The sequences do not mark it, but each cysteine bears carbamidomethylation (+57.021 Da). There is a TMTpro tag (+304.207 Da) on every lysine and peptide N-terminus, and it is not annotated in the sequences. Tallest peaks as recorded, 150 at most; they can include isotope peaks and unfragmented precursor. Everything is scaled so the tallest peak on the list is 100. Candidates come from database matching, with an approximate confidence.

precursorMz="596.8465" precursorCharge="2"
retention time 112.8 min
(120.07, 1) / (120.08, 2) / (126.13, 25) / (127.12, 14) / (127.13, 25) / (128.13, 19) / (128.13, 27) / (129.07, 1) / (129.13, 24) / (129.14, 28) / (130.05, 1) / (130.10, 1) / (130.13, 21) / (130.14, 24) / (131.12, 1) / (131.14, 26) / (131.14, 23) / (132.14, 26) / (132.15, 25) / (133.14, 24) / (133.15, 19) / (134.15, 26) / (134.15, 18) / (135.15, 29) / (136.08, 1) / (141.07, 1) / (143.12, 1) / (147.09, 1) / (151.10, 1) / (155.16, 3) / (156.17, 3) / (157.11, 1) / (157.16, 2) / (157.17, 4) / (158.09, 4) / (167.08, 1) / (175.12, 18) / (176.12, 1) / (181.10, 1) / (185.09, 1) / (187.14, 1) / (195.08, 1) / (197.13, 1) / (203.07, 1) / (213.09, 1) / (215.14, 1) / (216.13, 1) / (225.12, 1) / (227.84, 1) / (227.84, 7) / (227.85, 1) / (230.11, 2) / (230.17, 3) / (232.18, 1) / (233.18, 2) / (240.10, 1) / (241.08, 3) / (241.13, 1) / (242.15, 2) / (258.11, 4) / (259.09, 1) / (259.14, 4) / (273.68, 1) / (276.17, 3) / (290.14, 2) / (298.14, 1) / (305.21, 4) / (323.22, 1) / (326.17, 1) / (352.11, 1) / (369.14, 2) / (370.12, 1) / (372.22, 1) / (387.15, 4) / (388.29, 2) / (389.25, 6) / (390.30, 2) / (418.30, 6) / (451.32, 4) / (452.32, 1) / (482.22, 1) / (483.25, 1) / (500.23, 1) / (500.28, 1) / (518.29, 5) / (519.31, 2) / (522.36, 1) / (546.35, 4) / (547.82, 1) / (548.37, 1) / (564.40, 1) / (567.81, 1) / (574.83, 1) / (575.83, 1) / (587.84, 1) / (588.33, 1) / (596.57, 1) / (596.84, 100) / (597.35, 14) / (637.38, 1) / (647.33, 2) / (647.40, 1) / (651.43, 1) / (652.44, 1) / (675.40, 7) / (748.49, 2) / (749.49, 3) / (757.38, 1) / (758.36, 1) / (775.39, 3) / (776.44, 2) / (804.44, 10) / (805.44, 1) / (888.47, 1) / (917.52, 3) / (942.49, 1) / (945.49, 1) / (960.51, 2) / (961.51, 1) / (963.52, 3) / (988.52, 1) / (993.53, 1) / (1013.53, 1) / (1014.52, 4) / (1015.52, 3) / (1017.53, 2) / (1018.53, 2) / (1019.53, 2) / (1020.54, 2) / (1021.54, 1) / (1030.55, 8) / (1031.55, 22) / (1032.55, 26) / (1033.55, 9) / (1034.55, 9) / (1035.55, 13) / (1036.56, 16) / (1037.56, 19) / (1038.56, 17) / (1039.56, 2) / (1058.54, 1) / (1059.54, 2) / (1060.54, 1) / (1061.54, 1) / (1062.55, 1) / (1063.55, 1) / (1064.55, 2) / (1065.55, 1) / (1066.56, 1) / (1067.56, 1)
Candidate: IQEELTR (toss-up); else LQEELTR (toss-up)
The sequence fits with Ile and with Leu.
Measured neutral mass: 1191.678 Da
Fragment matches (first sequence): reporter ion (126.13) | reporter ion (127.12) | reporter ion (127.13) | reporter ion (128.13) | reporter ion (128.13) | reporter ion (129.13) | reporter ion (129.14) | reporter ion (130.13) | reporter ion (130.14) | reporter ion (131.14) | reporter ion (131.14) | reporter ion (132.14) | reporter ion (132.15) | reporter ion (133.14) | reporter ion (133.15) | reporter ion (134.15) | reporter ion (134.15) | reporter ion (135.15) | y1-H2O (157.11) | y1-NH3 (158.09) | y1 (175.12) | y1+i (176.12) | y2-NH3 (259.14) | y2 (276.17) | tag ion (305.21) | int(QEE-H2O) (369.14) | y3-NH3 (372.22) | int(QEE) (387.15) | y3 (389.25) | a1 (390.30) | b1 (418.30) | int(QEEL) (500.23) | y4-H2O (500.28) | y4 (518.29) | b2 (546.35) | parent-H2O^2 (587.84) | parent-NH3^2 (588.33) | parent^2 (596.84) | parent^2+i (597.35) | y5 (647.33) | a3 (647.40) | b3 (675.40) | y6-H2O (757.38) | y6-NH3 (758.36) | y6 (775.39) | a4 (776.44) | b4 (804.44) | b4+i (805.44) | b5 (917.52)

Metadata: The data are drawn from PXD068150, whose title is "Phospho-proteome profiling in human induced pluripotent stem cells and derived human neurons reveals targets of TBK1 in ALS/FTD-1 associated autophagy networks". The sample originates from Homo sapiens. Conditions of this sample: method: TMTpro 18-plex, Orbitrap HCD MS2. Enzyme: trypsin. Precursor fragmentation: HCD.